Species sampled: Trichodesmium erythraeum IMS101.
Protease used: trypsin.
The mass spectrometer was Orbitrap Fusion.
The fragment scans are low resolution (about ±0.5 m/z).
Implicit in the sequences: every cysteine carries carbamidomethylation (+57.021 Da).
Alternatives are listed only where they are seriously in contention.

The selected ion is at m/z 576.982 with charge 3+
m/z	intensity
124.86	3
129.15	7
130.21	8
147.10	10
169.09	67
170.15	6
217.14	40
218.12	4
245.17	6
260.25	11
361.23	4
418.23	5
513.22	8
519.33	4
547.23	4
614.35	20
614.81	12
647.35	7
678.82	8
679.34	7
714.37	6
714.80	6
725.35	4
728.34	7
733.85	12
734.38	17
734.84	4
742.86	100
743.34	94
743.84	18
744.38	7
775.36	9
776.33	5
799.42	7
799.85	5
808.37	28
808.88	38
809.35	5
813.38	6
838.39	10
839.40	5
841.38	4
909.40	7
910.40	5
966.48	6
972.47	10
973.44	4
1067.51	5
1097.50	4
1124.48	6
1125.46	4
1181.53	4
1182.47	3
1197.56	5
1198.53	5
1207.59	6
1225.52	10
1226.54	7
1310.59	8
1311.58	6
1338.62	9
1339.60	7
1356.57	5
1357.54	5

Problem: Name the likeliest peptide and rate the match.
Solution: LMGAEVRPVEAGTGTLK - firm

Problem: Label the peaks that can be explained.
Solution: 742.86 [y(15)²⁺], 217.14 [a(2)], 808.88 [y(16)²⁺], 614.35 [y(12)²⁺], 733.85 [y(15)-H2O²⁺], 260.25 [y(2)], 147.10 [y(1)], 972.47 [y(10)], 130.21 [y(1)-NH3], 678.82 [y(13)²⁺], 647.35 [y(7)], 129.15 [y(1)-H2O], 714.37 [y(14)²⁺], 245.17 [b(2)], 418.23 [y(4)], 361.23 [y(3)], 973.44 [y(10) 13C], 519.33 [y(5)]

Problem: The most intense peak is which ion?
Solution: The m/z 742.86 peak is y(15)²⁺, meaning the last 15 residues (GAEVRPVEAGTGTLK), charge 2+.

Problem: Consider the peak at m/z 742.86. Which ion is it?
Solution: m/z 742.86: y(15)²⁺, the last 15 residues (GAEVRPVEAGTGTLK), charge 2+.

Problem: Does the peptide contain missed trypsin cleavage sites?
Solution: There are none.

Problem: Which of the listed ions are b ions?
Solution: b2.